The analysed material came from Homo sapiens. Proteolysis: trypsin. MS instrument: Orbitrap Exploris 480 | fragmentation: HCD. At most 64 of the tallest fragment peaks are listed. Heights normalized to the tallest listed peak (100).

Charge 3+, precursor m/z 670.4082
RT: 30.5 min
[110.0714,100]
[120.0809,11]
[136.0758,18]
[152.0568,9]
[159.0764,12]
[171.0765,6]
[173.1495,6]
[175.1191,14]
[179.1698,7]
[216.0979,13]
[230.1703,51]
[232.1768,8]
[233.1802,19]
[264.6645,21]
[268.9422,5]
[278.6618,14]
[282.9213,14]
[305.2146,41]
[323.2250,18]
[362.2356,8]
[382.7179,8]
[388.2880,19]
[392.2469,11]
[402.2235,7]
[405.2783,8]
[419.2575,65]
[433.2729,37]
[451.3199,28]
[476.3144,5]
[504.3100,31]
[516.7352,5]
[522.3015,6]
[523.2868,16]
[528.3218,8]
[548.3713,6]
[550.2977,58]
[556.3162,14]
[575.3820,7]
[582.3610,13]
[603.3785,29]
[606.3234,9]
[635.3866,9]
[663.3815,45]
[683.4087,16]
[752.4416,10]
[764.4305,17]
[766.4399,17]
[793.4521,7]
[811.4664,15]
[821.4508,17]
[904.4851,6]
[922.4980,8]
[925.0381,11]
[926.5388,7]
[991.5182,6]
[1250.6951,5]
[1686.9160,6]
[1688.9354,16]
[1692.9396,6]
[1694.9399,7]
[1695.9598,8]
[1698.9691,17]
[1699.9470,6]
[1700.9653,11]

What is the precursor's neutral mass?
2008.203 Da. Working: subtract the proton mass 1.00728 from the m/z, then multiply by 3.

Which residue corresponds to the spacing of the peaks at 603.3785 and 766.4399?
The peaks are 163.0614 apart, matching tyrosine (Y) with residue mass 163.0633.

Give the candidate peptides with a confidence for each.
1. [TMTpro]-QAVYK[TMTpro]QTMK[TMTpro] (prob. 99%)

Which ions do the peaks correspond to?
imm Y 136.0758
intact tag 305.2146
a1 405.2783
b1 433.2729
y1 451.3199
a2 476.3144
b2 504.3100
a3 575.3820
y2 582.3610
b3 603.3785
y3 683.4087
b4 766.4399
y4-H2O 793.4521
y4 811.4664

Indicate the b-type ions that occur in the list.
b1, b2, b3 and b4.

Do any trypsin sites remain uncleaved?
The enzyme failed to cut after K5, giving a count of 1.

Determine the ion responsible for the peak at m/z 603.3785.
m/z 603.3785, ion b3, the first 3 residues (QAV), charge 1+.